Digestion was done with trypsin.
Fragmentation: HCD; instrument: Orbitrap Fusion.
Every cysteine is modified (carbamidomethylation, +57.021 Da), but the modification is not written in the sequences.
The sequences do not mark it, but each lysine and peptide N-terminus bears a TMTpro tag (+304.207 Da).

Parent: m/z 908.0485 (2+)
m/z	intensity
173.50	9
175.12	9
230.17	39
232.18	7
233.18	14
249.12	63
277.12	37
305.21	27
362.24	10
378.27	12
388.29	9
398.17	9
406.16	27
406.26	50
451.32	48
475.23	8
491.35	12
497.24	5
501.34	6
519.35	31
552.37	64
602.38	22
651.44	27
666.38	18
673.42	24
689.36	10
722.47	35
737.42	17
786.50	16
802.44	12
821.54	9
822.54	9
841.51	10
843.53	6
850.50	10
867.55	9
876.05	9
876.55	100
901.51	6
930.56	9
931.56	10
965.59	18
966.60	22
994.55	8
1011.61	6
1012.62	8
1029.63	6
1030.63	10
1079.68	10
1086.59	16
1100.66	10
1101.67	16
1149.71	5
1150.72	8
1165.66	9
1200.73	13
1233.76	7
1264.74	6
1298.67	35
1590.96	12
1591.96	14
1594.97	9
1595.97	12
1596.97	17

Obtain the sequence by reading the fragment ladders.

The precursor has m/z 908.0485 and charge 2+, which gives a neutral mass of 1814.082 Da.

y ladder, starting at 19.018 for water plus a proton, read from the C-terminus:
y1 451.32: +432.30 = K(+304.21)
y2 552.37: +101.05 = T
y3 651.44: +99.07 = V
y4 722.47: +71.03 = A
y5 821.54: +99.07 = V
y7 965.59: +144.05 = a gap (could be G + S, in either order)
y9 1149.71: +184.12 = a gap (could be A + L/I, in either order)
The last y ion falls 665.38 short of MH+, which corresponds to a gap, left open

Here is the b series, read from the N-terminus and starting from a proton (1.007):
b1 406.26: +405.25 = T with the terminal +304.21
b2 519.35: +113.09 = L/I
b3 666.38: +147.03 = M(+15.99)
b4 737.42: +71.04 = A
b5 850.50: +113.08 = L/I
b7 994.55: +144.05 = a gap (could be G + S, in either order)

What the steps support is TLM(ox)AL{144.05}VAVTK; they leave the rest open. L = Leu or Ile.

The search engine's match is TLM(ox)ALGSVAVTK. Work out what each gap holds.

144.05: GS, 144.053 by calculation
Peptide mass: 1814.083 Da (calculated).

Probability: 0.99
Fragment matches:
552.37 y2
406.26 b1
451.32 y1
722.47 y4
519.35 b2
651.44 y3
305.21 intact tag
673.42 b4-CH4SO
602.38 b3-CH4SO
965.59 y7
666.38 b3
737.42 b4
786.50 b5-CH4SO
378.27 a1
491.35 a2
931.56 b7-CH4SO+i
1100.66 b9-CH4SO
850.50 b5
930.56 b7-CH4SO
821.54 y5
876.05 p-CH4SO^2
994.55 b7
1029.63 b8-CH4SO
843.53 b6-CH4SO
501.34 b2-H2O
1149.71 y9